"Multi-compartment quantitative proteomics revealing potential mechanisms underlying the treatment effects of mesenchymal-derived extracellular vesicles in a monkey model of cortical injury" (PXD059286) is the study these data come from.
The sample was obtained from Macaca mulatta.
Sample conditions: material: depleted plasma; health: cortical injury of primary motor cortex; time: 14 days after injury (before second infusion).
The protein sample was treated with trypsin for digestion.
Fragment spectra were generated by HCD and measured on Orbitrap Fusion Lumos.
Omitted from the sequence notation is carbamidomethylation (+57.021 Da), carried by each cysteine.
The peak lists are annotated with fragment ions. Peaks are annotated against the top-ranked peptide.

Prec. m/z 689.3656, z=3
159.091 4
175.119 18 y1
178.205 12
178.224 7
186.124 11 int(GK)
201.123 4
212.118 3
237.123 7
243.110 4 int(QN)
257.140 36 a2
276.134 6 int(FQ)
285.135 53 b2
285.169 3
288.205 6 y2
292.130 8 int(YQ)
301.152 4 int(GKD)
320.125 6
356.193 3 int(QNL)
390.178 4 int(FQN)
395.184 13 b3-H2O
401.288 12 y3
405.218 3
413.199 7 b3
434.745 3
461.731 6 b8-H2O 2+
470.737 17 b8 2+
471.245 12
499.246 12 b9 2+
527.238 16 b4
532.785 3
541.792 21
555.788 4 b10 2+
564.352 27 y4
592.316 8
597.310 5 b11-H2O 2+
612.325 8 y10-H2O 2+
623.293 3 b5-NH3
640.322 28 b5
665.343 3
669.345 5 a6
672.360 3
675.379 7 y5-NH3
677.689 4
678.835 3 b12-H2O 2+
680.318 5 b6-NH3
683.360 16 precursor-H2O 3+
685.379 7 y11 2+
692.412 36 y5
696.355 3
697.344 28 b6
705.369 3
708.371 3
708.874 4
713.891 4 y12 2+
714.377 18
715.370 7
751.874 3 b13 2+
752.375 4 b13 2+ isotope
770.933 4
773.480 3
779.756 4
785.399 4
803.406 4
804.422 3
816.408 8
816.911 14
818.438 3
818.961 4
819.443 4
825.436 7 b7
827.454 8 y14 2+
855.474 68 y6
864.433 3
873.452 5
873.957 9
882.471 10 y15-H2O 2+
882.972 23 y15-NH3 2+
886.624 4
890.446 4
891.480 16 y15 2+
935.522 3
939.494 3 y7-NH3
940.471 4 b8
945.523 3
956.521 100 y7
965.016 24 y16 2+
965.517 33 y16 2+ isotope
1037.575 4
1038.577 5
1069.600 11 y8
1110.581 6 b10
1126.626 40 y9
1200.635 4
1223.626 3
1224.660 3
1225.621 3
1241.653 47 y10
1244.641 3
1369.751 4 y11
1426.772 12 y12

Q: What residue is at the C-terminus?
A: The residue is arginine (R).

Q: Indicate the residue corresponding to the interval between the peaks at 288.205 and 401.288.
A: The two peaks differ by 113.083; this matches leucine or isoleucine (L/I), residue mass 113.084.

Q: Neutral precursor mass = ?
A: By the relation M = (m/z − 1.00728) × 3, M is 2065.075 Da.

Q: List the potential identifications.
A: HFQNLGKDGLTYQYLIR
Estimated confidence: almost certain

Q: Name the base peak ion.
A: m/z 956.521 is y7: the last 7 residues (TYQYLIR), charge 1+.